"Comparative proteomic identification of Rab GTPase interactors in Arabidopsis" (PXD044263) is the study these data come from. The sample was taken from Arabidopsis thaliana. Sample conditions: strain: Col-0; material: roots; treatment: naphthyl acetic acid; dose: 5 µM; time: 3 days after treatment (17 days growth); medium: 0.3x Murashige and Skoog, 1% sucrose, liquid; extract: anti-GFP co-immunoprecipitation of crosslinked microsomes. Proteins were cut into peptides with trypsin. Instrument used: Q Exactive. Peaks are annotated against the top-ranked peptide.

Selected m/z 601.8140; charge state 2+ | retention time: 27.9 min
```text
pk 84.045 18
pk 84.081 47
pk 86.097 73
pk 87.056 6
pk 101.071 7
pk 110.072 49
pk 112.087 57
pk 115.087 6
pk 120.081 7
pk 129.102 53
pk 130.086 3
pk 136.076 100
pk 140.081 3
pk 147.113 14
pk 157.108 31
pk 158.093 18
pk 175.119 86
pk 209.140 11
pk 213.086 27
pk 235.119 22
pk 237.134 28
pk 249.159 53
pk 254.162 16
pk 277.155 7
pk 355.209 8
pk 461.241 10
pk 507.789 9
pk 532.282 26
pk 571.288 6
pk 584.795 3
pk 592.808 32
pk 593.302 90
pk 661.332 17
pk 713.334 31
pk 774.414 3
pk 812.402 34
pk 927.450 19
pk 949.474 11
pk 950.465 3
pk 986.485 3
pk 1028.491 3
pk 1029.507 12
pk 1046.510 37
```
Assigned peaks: 175.119 is y1 +R; 713.334 is y6; 812.402 is y7 +V; 949.474 is y8 +H; 1046.510 is y9 +P; 254.162 is b2 +RP; 1028.491 is b9; 157.108 is y1-H2O; 158.093 is y1-NH3; 1029.507 is y9-NH3; 237.134 is b2-NH3; 592.808 is parent-H2O^2; 593.302 is parent-NH3^2; 235.119 is internal PH; 87.056 is immonium N; 110.072 is immonium H; 112.087 is immonium R-NH3; 120.081 is immonium F; 136.076 is immonium Y
Suggested sequence: RPHVGFYGNR
Certainty: 98%
PTMs: none; Formula: C54H79N19O13; Theoretical neutral mass: 1201.6105 Da; Bond coverage: 5 of 9; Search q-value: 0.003; Neutral mass: 1201.613 Da; Residues the ladder does not order: G5-N9